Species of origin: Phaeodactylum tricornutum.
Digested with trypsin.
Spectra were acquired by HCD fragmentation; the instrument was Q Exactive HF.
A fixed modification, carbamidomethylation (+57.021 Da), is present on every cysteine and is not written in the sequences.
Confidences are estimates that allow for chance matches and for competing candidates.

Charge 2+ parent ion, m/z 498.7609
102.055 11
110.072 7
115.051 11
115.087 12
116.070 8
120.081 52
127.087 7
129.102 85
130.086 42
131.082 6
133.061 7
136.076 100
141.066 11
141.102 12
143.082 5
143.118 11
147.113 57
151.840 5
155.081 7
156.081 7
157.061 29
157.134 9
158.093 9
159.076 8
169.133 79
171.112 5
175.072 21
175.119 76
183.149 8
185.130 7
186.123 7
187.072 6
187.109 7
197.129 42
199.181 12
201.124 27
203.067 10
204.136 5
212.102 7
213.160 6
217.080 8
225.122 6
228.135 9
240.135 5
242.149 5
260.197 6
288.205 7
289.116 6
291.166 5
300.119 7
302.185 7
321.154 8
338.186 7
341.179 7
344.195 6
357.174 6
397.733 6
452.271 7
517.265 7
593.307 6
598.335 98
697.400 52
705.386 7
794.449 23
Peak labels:
120.081,imm F
136.076,imm Y
158.093,y1-NH3
169.133,internal-PV-CO
175.072,a2
175.119,y1
197.129,internal-PV
203.067,b2
300.119,b3
321.154,y2-NH3
338.186,y2
344.195,internal-PVF
397.733,y6(2+)
598.335,y4
697.400,y5
794.449,y6
Suggested sequence: SDPVFLYR 95%
Elemental formula: C47H69N11O13 | Error: -0.4 ppm | Matched intensity: 52% | Bonds covered: 5 of 7 | Protein: 2-isopropylmalate synthase (PTTT1_LOCUS46617, A0A8J9SG73) | Position in protein: 240-247